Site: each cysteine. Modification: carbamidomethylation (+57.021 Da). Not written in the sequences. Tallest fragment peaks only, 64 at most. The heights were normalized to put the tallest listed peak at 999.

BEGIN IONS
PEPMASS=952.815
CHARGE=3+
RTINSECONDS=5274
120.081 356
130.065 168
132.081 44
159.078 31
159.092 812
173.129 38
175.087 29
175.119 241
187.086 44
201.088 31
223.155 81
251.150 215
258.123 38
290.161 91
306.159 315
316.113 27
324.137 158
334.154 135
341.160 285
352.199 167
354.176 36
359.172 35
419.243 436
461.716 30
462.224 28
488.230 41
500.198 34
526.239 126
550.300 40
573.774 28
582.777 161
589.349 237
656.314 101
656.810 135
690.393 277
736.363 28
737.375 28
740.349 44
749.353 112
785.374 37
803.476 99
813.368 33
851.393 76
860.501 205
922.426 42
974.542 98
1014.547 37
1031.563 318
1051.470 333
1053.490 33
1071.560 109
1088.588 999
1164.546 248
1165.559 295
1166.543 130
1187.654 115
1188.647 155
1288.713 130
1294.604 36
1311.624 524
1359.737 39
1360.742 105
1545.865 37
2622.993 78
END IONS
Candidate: HLTPTGEDAELFWATVGGNGLTGIIMR
Match confidence: near certain
PTMs: none
Formula: C127H198N34O39S
Matched intensity: 89%
Bond coverage: 22 of 26
Precursor neutral mass: 2855.423 Da
Order not fixed by the main ion series: H1-L2, P4-T5, G6-E7, G23-I24
Interpreted peaks: 120.081: imm. F, 159.078: internal TG, 159.092: imm. W, 175.119: y1, 201.088: internal AE, 223.155: a2, 251.150: b2, 258.123: internal WA, 306.159: y2, 316.113: internal EDA, 334.154: internal FW, 341.160: internal WAT-H2O, 352.199: b3, 359.172: internal WAT, 419.243: y3, 461.716: b9++, 462.224: b9++ 13C, 500.198: internal PTGED, 526.239: b10++, 550.300: b5, 573.774: b11-H2O++, 582.777: b11++, 589.349: y5, 656.314: b12++, 656.810: b12++ 13C, 690.393: y6, 736.363: b7, 740.349: b13-H2O++, 749.353: b13++, 803.476: y7, 851.393: b8, 860.501: y8, 922.426: b9, 974.542: y9, 1014.547: y10-NH3, 1031.563: y10, 1051.470: b10, 1071.560: y11-NH3, 1088.588: y11, 1164.546: b11, 1165.559: b11 13C, 1166.543: b11 13C2, 1187.654: y12, 1188.647: y12 13C, 1288.713: y13, 1311.624: b12, 1359.737: y14

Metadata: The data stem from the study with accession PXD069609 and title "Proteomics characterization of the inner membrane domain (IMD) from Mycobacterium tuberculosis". Sample species: Mycobacterium tuberculosis TBR27. Recorded for this sample: material: inner membrane domain fraction; medium: Middlebrook 7H9 with OADC. The digesting enzyme was trypsin. The mass spectrometer was Q Exactive.